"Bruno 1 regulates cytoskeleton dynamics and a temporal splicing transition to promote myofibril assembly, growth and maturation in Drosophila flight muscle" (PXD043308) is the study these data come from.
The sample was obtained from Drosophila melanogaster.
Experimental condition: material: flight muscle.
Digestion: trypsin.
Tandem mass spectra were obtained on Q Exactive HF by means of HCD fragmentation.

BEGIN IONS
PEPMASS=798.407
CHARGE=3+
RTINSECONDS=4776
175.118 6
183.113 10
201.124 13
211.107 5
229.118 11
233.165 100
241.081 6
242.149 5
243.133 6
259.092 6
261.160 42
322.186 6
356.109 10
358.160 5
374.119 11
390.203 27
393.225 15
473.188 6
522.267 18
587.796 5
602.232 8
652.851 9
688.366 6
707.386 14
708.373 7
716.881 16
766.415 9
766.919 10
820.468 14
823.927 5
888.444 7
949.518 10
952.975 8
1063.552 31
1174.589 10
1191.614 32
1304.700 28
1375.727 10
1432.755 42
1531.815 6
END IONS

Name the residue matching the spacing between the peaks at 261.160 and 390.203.
The two peaks differ by 129.043; this matches glutamate (E), residue mass 129.043.

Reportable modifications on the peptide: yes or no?
Yes, list carbamidomethylation on K16.

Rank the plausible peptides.
#1 FIEVEEDVGALQNELK(+57.02)EAFR	highly likely, 90%

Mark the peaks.
175.118 [y1], 201.124 [int(EV-CO)], 211.107 [int(EV-H2O)], 229.118 [int(EV)], 233.165 [a2], 241.081 [int(EE-H2O)], 242.149 [int(LQ)], 243.133 [int(IE)], 259.092 [int(EE)], 261.160 [b2], 322.186 [y2], 356.109 [int(EED-H2O)], 358.160 [int(EVE)], 374.119 [int(EED)], 390.203 [b3], 393.225 [y3], 473.188 [int(VEED)], 522.267 [y4], 587.796 [y9-NH3²⁺], 652.851 [y10²⁺], 688.366 [y11²⁺], 707.386 [y5], 708.373 [y12-NH3²⁺], 716.881 [y12²⁺], 766.415 [y13²⁺], 766.919 [y13²⁺+i], 820.468 [y6], 823.927 [y14²⁺], 888.444 [y15²⁺], 949.518 [y7], 952.975 [y16²⁺], 1063.552 [y8], 1174.589 [y9-NH3], 1191.614 [y9], 1304.700 [y10], 1375.727 [y11], 1432.755 [y12], 1531.815 [y13]

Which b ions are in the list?
b2 and b3.

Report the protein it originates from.
RH03361p (TpnC4, Q8SZM6), residues 77 to 96.